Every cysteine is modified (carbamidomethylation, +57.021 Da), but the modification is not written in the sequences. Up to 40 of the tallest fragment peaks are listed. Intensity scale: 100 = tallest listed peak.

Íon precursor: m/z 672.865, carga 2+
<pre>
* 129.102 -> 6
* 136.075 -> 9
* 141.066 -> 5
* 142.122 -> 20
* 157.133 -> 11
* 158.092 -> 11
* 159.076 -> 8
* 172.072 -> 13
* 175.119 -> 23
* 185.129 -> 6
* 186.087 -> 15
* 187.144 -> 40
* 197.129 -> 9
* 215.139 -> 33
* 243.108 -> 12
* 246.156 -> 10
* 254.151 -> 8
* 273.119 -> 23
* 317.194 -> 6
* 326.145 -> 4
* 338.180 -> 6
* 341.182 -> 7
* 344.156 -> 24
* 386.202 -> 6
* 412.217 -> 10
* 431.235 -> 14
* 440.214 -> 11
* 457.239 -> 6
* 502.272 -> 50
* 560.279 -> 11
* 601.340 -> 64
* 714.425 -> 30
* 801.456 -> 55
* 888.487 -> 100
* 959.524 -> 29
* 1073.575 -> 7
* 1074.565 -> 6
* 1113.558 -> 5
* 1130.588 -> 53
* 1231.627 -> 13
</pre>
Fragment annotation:
internal TG-H2O	141.066
y1-NH3	158.092
internal TG	159.076
internal GN	172.072
y1	175.119
internal NA	186.087
a2	187.144
b2-H2O	197.129
b2	215.139
internal GNA	243.108
y2	246.156
b3-H2O	254.151
internal TGN	273.119
y3	317.194
internal TGNA	344.156
b4	386.202
y4	431.235
b5-NH3	440.214
b5	457.239
y5	502.272
y6	601.340
y7	714.425
y8	801.456
y9	888.487
y10	959.524
y11	1073.575
y12-NH3	1113.558
y12	1130.588
y13	1231.627
ID: ITGNASSIVANAAR
Confidence: 0.99
Molecular formula: C55H97N19O20
Matched intensity: 88%
Observed mass: 1343.715 Da

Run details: The sample analysed here came from Synechococcus elongatus PCC 7942 = FACHB-805. Sample details: strain: PCC 7942; material: cells; genotype: sucrose export strain (CscB-SPS); extract: streptavidin-enriched biotinylated proteins; comparison: ManS-APEX2 bait versus parent strain without fusion. Protease for the digest: trypsin. Acquisition was done on Q Exactive. Processing: isotope clusters collapsed and converted to charge 1; other peaks left as measured.